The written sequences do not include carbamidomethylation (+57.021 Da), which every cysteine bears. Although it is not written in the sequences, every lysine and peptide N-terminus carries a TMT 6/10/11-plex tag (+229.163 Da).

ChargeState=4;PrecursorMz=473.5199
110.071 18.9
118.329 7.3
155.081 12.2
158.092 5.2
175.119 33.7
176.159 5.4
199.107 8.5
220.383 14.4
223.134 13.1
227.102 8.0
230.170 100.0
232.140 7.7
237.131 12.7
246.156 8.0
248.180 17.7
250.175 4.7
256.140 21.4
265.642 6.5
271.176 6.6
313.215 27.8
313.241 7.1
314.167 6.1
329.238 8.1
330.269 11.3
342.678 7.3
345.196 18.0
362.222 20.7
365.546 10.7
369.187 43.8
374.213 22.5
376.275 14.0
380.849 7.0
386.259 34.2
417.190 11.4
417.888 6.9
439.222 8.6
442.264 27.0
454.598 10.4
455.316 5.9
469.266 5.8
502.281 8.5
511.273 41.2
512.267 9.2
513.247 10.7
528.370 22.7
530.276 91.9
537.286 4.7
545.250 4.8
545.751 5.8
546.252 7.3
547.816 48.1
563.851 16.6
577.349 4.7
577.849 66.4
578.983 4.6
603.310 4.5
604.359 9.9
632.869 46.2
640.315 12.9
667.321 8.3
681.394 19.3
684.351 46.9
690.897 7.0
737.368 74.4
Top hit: DQGPGIKPEHQAR
Match probability: 99%
Bonds covered: 11 of 12; Precursor neutral mass: 1890.050 Da
Marked peaks: 175.119: y1 | 246.156: y2 | 374.213: y3 | 511.273: y4 | 256.140: y4^2+ | 640.315: y5 | 737.368: y6 | 369.187: y6^2+ | 547.816: y7^2+ | 365.546: y7^3+ | 604.359: y8^2+ | 632.869: y9^2+ | 681.394: y10^2+ | 454.598: y10^3+ | 345.196: b1 | 530.276: b3 | 684.351: b5 | 577.849: b7^2+ | 690.897: b9^2+ | 158.092: y1-NH3 | 512.267: b3-H2O | 513.247: b3-NH3 | 667.321: b5-NH3 | 502.281: a3 | 469.266: parent-NH3^4+ | 155.081: internal GP | 199.107: internal PE-CO | 227.102: internal PE | 455.316: internal KP | 528.370: internal GIK | 110.071: imm. H | 230.170: intact tag

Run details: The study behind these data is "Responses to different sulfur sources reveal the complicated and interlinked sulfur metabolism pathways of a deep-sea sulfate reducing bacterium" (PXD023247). Species of origin: Oceanidesulfovibrio marinus. Conditions of this sample: run type: fraction series; strain: CS1; material: cells. The proteins had been digested by trypsin. Mass spectrometer Q Exactive Plus, fragmentation HCD.